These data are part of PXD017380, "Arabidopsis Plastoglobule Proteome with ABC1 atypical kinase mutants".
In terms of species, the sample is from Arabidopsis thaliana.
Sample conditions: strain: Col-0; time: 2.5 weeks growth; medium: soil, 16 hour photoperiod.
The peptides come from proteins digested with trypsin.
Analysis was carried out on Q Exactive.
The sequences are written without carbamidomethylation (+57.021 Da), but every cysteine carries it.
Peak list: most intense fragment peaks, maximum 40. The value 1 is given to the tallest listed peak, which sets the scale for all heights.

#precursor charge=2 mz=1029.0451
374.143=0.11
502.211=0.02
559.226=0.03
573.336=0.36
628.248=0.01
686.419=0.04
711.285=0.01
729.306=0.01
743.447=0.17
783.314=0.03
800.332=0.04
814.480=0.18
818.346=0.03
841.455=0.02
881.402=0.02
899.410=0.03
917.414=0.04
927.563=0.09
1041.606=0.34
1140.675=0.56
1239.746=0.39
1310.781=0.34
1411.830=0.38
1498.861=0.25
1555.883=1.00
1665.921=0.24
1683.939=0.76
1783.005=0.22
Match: NCVQGSTAVVNLAGLPISTR
Match confidence: 99%
PTMs: only the fixed ones
Elemental formula: C86H149N27O29S
Calculated mass: 2056.0735 Da
Precursor error: +1.0 ppm
Matched intensity: 97%
Cleavages seen: 14 of 19
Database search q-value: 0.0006
Stretches of unproven order: N1-C2, P16-R20
What each peak is: [(502.211, "b4"), (559.226, "b5"), (573.336, "y5"), (628.248, "b6-H2O"), (686.419, "y6"), (729.306, "b7-H2O"), (743.447, "y7"), (800.332, "b8-H2O"), (814.480, "y8"), (818.346, "b8"), (899.410, "b9-H2O"), (917.414, "b9"), (927.563, "y9"), (1041.606, "y10"), (1140.675, "y11"), (1239.746, "y12"), (1310.781, "y13"), (1411.830, "y14"), (1498.861, "y15"), (1555.883, "y16"), (1665.921, "y17-H2O"), (1683.939, "y17"), (1783.005, "y18")]